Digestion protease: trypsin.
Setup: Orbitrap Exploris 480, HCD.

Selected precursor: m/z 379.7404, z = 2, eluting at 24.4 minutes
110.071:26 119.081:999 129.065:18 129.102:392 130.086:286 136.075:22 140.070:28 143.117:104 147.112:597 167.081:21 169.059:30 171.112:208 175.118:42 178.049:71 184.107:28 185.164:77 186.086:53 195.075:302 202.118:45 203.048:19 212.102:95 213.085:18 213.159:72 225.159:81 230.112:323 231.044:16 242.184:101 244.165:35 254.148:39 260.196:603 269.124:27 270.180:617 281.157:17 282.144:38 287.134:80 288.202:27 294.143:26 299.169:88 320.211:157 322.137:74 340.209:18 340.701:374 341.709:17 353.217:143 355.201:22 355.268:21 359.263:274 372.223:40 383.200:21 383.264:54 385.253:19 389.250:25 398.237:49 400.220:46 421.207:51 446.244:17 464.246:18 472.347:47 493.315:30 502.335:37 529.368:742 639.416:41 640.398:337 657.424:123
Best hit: TQGIVLK [99%]
PTMs: none
Calculated monoisotopic mass: 757.4698 Da
Mass error: -4.7 ppm
Explained intensity: 65%
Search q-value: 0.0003
Order not shown by the fragments: none
Peak assignments:
y1	147.112
y2	260.196
y3	359.263
y4	472.347
y5	529.368
y6	657.424
b2	230.112
b3	287.134
b4	400.220
y1-H2O	129.102
y1-NH3	130.086
y2-H2O	242.184
y6-NH3	640.398
b2-H2O	212.102
b2-NH3	213.085
b3-H2O	269.124
a2	202.118
a4	372.223
int. GI-CO	143.117
int. GI	171.112
int. IV-CO	185.164
int. QG	186.086
int. IV	213.159
int. GIV	270.180
int. QGI	299.169
int. GIVL	383.264
int. QGIV	398.237